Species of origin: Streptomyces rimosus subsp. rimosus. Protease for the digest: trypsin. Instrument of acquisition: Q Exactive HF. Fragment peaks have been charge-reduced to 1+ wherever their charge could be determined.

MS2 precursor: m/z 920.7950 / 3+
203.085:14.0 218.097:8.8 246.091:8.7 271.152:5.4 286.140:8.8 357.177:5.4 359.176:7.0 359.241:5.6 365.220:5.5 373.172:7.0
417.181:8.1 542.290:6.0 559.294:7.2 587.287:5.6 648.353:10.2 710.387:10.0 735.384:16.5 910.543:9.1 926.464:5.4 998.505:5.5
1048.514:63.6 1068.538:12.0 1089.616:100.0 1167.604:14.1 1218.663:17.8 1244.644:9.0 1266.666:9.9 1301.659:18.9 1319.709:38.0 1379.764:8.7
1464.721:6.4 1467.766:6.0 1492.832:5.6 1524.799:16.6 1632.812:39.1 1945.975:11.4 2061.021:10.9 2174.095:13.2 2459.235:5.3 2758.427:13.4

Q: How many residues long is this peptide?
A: The peptide is 27 residues long.

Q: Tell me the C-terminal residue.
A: Lysine (K)

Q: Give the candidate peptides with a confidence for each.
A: AMVDGILDGAGKPAYGPVPTDSPWFAK - confident

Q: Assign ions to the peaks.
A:
365.22 → y3
648.35 → y5
735.38 → y6
1048.51 → y9
1244.64 → y11
1301.66 → y12
1464.72 → y13
1632.81 → y15
1945.98 → y19
2061.02 → y20
2174.10 → y21
2459.24 → y24
203.09 → b2
417.18 → b4
587.29 → b6
559.29 → a6
286.14 → internal DGI
357.18 → internal LDGA